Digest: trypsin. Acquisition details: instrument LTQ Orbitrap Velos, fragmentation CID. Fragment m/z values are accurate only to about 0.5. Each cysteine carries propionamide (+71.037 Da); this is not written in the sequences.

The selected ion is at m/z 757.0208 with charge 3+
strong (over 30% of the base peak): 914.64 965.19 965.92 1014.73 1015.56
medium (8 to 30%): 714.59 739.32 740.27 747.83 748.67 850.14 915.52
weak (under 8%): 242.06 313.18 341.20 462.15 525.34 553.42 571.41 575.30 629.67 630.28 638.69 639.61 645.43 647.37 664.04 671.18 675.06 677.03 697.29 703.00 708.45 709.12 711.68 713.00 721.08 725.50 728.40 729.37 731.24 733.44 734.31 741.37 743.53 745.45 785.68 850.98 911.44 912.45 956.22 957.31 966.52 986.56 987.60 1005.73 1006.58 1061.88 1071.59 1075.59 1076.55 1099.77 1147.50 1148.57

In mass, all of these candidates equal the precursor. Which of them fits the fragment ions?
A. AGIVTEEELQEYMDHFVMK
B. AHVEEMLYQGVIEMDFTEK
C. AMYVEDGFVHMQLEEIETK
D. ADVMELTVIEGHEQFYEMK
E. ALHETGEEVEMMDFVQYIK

(A)

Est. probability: 99%
Interpreted peaks: 242.06 = b3 | 341.20 = b4 | 571.41 = b6 | 714.59 = y17+++ | 721.08 = y11++ | 747.83 = b13++ | 850.14 = y13++ | 914.64 = y14++ | 965.19 = y15++ | 1014.73 = y16++